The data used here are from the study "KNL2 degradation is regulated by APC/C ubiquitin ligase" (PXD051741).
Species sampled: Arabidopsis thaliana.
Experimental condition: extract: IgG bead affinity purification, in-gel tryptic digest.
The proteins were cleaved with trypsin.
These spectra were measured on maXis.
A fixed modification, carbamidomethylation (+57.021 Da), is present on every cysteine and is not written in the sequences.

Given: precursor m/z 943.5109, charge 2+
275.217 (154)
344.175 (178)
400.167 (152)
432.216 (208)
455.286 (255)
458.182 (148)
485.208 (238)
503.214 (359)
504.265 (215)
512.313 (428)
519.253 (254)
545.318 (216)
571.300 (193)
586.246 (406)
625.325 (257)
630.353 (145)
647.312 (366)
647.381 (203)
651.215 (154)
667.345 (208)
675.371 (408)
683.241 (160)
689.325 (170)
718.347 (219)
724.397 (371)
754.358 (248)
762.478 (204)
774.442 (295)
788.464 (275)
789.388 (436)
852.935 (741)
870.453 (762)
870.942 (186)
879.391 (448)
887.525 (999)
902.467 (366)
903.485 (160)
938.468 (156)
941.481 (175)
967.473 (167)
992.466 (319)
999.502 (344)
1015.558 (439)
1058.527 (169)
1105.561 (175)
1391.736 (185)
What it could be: {"GLEVLYLVEPIDEVAVQ": 0.80}
Fragment annotation:
275.217 (154) = n/a
344.175 (178) = n/a
400.167 (152) = n/a
432.216 (208) = n/a
455.286 (255) = internal-LEVL
458.182 (148) = n/a
485.208 (238) = n/a
503.214 (359) = n/a
504.265 (215) = n/a
512.313 (428) = b5
519.253 (254) = n/a
545.318 (216) = n/a
571.300 (193) = n/a
586.246 (406) = n/a
625.325 (257) = n/a
630.353 (145) = n/a
647.312 (366) = n/a
647.381 (203) = a6
651.215 (154) = n/a
667.345 (208) = n/a
675.371 (408) = b6
683.241 (160) = n/a
689.325 (170) = n/a
718.347 (219) = n/a
724.397 (371) = n/a
754.358 (248) = n/a
762.478 (204) = n/a
774.442 (295) = n/a
788.464 (275) = b7
789.388 (436) = n/a
852.935 (741) = n/a
870.453 (762) = y8
870.942 (186) = n/a
879.391 (448) = n/a
887.525 (999) = b8
902.467 (366) = n/a
903.485 (160) = n/a
938.468 (156) = n/a
941.481 (175) = n/a
967.473 (167) = n/a
992.466 (319) = n/a
999.502 (344) = y9
1015.558 (439) = n/a
1058.527 (169) = n/a
1105.561 (175) = n/a
1391.736 (185) = n/a